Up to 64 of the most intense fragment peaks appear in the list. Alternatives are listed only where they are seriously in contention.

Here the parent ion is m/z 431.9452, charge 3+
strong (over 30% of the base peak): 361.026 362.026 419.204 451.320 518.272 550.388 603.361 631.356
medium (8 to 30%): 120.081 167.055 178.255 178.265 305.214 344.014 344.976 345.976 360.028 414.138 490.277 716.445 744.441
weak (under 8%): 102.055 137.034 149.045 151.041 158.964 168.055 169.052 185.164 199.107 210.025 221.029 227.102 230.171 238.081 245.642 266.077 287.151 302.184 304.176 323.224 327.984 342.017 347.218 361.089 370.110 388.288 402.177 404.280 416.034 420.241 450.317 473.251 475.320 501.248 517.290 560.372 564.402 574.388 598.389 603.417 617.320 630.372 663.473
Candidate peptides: {"FRDVIIVK[TMTpro]": "very high"}
Molecular formula: C55[13C]7H105N13[15N]2O14
Matched intensity: 53%
Backbone bonds with an ion: 6 of 7
Protein match: Titin (Ttn, A2ASS6)
Protein positions: 27584-27591
Species: Mus musculus
Fragment ions:
- y1, 451.320
- y2, 550.388
- y3, 663.473
- b2, 304.176
- b3, 419.204
- b4, 518.272
- b5, 631.356
- b6, 744.441
- b2-17, 287.151
- b3-17, 402.177
- b4-17, 501.248
- a4, 490.277
- a5, 603.361
- a6, 716.445
- Imm-F, 120.081
- tag ion, 305.214

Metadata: Sample from Mus musculus. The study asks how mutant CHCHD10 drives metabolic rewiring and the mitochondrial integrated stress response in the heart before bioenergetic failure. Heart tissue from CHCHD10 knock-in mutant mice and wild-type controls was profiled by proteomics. The sample: material: heart. Peptides were produced with trypsin as the protease. Fragmentation: HCD; instrument: Orbitrap Fusion Lumos.